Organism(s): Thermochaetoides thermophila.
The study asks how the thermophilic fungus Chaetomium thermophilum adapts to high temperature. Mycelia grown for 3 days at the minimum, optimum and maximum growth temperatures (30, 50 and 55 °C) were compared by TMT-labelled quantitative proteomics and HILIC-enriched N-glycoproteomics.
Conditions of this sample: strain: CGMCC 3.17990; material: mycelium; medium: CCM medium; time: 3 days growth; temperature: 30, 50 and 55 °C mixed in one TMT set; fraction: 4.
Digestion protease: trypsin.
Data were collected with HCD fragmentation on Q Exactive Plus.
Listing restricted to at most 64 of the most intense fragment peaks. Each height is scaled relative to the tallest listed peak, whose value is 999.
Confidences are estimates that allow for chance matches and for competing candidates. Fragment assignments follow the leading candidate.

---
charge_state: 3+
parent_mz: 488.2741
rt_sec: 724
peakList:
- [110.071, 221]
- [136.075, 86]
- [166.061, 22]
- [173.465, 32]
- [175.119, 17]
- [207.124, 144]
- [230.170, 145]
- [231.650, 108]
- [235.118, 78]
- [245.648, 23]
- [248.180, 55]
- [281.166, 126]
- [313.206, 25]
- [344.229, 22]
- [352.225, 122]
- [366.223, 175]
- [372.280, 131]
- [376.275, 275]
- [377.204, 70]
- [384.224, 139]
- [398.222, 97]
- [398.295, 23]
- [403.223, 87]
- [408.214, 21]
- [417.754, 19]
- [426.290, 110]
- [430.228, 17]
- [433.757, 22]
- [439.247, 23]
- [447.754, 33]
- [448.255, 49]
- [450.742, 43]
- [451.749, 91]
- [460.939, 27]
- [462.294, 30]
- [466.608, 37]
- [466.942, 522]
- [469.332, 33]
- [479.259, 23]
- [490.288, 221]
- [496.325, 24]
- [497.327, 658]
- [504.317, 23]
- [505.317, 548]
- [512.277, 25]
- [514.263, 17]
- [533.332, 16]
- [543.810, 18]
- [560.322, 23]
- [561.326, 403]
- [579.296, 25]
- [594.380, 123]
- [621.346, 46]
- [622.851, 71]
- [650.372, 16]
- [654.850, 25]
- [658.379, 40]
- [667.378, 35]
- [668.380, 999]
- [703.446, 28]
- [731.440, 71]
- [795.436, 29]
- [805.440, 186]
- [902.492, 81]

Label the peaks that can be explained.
[(376.275, "y1 +K(tmt)"), (505.317, "y2 +E"), (668.380, "y3 +Y"), (805.440, "y4 +H"), (403.223, "y4++"), (902.492, "y5 +P"), (451.749, "y5++"), (543.810, "y7++ +IA"), (377.204, "b1 +(tmt)-M(ox)"), (490.288, "b2 +I"), (561.326, "b3 +A"), (658.379, "b4 +P"), (795.436, "b5 +H"), (398.222, "b5++"), (650.372, "y3-H2O"), (426.290, "b2-CH4SO"), (497.327, "b3-CH4SO"), (594.380, "b4-CH4SO"), (731.440, "b5-CH4SO"), (462.294, "a2"), (533.332, "a3"), (466.942, "prec-CH4SO+++"), (207.124, "int. PH-CO"), (235.118, "int. PH"), (110.071, "immonium H"), (136.075, "immonium Y"), (230.170, "cleaved tag")]

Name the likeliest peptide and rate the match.
(tmt)-M(ox)IAPHYEK(tmt)
How sure: secure, 99%

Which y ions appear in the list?
y1, y2, y3, y4, y5 and y7.

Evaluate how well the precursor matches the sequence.
The error is -3.5 ppm relative to the theoretical m/z of 488.2758.

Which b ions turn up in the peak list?
b1, b2, b3, b4 and b5.

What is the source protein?
Thioredoxin domain-containing protein (CTHT_0072080, G0SFT6, Chaetomium thermophilum), residues 38 to 45.